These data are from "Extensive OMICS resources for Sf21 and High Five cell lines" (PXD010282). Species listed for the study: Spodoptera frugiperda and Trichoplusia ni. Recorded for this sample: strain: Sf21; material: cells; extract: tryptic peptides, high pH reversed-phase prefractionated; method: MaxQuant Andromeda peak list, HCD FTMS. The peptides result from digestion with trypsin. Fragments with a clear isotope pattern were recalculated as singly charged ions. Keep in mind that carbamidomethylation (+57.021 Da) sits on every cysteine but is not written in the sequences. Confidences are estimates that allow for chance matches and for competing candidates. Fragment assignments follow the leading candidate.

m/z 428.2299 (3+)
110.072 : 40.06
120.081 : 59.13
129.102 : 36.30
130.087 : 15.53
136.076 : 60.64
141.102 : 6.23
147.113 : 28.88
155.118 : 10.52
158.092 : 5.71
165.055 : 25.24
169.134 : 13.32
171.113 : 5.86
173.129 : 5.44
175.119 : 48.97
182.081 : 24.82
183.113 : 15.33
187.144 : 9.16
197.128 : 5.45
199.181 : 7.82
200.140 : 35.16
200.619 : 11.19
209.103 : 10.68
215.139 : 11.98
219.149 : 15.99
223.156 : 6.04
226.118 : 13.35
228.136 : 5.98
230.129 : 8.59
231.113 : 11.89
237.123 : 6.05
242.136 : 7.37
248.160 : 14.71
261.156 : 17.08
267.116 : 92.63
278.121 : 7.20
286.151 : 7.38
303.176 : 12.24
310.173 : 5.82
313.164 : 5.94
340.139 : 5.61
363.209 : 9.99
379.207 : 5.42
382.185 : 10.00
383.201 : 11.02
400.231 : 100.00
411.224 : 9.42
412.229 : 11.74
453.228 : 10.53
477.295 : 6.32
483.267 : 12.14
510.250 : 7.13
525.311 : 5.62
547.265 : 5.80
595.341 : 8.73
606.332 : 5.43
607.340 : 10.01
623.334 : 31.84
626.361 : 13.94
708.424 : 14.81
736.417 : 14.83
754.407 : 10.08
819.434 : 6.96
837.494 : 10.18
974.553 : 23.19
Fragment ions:
H immonium: 110.072
y1-NH3: 158.092
y1: 175.119
y3++: 200.619
y2-NH3: 286.151
y2: 303.176
int HALG: 379.207
y3-NH3: 383.201
y3: 400.231
b4: 453.228
y4-CH4SO: 483.267
y4: 547.265
a6: 595.341
b6: 623.334
a7: 708.424
b7: 736.417
y8-CH4SO: 837.494
y9-CH4SO: 974.553
Interpretation: LMHALGLM[Oxidation]PQR
Reliability: 99%
Molecular formula: C55H95N17O14S2 | Calculated monoisotopic mass: 1281.6686 Da | Error: -0.6 ppm | Backbone bonds with an ion: 6 of 10 | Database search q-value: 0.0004 | Species: Spodoptera frugiperda | Stretches of unproven order: L1-A4, L5-G6